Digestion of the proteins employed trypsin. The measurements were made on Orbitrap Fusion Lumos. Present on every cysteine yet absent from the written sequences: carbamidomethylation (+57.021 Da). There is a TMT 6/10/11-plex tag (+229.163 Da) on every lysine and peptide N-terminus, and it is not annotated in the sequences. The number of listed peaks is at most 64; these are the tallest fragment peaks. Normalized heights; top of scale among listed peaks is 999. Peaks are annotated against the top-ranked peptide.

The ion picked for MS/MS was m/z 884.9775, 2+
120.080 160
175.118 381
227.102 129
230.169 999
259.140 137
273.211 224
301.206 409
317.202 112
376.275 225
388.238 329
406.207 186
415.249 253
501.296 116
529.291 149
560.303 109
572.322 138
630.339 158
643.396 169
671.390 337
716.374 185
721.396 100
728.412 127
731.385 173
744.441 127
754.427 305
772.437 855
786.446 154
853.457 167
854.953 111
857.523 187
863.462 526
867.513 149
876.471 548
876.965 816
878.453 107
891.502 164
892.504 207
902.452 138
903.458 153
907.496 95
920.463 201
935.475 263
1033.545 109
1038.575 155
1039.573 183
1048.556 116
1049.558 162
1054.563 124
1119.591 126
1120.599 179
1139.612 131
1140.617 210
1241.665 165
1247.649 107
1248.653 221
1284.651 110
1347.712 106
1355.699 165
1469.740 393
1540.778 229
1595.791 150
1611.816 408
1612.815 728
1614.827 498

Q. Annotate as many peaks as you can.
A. 175.12 = y1, 721.40 = y7, 891.50 = y9, 1038.58 = y10, 1139.61 = y11, 301.21 = b1, 415.25 = b2, 529.29 = b3, 630.34 = b4, 731.39 = b5, 878.45 = b6, 935.48 = b7, 1048.56 = b8, 1119.59 = b9, 1247.65 = b11, 259.14 = y2-NH3, 406.21 = y3-NH3, 273.21 = a1, 501.30 = a3, 876.47 = prec-NH3(2+), 120.08 = Imm-F, 230.17 = cleaved tag, 1039.57 = y10 isotope

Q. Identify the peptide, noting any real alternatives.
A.
* ANNTTFGLAAGVFTR (99%)

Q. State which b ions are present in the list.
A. b1, b2, b3, b4, b5, b6, b7, b8, b9 and b11.

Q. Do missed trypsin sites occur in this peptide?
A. It has none.

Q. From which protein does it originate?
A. Aldehyde dehydrogenase domain-containing protein (ALDH9A1, A0ABI7W1L9), residues 391 to 405.